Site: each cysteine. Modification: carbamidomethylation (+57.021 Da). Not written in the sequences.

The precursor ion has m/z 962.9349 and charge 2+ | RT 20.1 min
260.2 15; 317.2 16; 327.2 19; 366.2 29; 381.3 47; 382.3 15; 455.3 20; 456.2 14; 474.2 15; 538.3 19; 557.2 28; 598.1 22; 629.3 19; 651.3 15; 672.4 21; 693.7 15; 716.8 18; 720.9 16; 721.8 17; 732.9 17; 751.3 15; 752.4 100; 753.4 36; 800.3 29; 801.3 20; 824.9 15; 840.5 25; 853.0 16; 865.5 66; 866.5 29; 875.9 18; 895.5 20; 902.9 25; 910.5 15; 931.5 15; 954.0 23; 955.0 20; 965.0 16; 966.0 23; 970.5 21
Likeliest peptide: YYDDENM(ox)ILGSNLFSK
Probability correct: 0.55
Measured neutral mass: 1923.855 Da
Explained peaks: 327.2: b(2); 381.3: y(3); 382.3: y(3) isotope; 557.2: b(4); 752.4: y(7); 753.4: y(7) isotope; 800.3: b(6); 865.5: y(8); 866.5: y(8) isotope; 954.0: precursor-H2O++

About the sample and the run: Organism(s): Saccharomyces cerevisiae. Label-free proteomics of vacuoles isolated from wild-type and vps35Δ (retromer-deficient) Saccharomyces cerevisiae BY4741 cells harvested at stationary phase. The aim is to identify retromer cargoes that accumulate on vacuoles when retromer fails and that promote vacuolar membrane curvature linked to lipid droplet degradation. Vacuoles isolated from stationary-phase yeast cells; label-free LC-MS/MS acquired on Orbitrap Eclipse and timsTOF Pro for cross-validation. Protein cleavage by trypsin. The fragment scans are low resolution (about ±0.5 m/z).